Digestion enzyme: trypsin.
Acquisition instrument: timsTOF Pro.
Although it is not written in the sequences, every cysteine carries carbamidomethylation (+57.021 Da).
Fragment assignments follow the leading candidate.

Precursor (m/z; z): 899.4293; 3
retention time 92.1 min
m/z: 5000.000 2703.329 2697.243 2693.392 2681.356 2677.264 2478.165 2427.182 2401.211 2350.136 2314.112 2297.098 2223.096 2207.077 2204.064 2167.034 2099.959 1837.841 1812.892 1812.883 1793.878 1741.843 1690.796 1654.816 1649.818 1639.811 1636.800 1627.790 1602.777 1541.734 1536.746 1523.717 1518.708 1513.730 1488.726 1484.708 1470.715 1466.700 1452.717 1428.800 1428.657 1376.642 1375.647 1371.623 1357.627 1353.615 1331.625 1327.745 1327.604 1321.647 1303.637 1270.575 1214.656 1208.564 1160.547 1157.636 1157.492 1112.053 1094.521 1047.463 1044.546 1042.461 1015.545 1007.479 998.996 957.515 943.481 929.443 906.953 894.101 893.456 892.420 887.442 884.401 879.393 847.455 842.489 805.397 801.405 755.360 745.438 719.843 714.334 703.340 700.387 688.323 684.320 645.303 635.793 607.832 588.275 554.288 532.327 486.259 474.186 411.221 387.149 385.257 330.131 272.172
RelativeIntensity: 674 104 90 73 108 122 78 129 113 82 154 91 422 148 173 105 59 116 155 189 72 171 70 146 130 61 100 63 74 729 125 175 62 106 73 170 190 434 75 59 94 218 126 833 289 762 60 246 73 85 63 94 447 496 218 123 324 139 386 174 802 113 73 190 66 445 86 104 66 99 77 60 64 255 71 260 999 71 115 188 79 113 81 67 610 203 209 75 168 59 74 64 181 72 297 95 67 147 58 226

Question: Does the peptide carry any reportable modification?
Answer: None to report.

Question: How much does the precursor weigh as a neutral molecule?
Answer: Neutral mass = 3 × (m/z − 1.00728) = 2695.266 Da.

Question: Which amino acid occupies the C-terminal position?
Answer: Lysine, written K.

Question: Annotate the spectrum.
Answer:
y6 700.387
y10 1208.564
y19 2223.096
y9 1094.521
b5 474.186
b13-18 1357.627
y7 847.455
b9 884.401
b11 1160.547
b7 684.320
y8 1007.479
b14-18 1470.715
y15 1812.883
b8 755.360
b10 1047.463
y19^2 1112.053
y14 1649.818
b13 1375.647
y13 1536.746
int(PLAE) 411.221
y11 1321.647
y21-17 2350.136
y22-18 2478.165
b15 1602.777
b14 1488.726
b4 387.149
y12-17^2 703.340
y15^2 906.953
y11-18 1303.637
y13-18 1518.708
b3 330.131

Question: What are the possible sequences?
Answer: AEEGSPLAEYINTINSCFPEEVVK
Conf.: 99%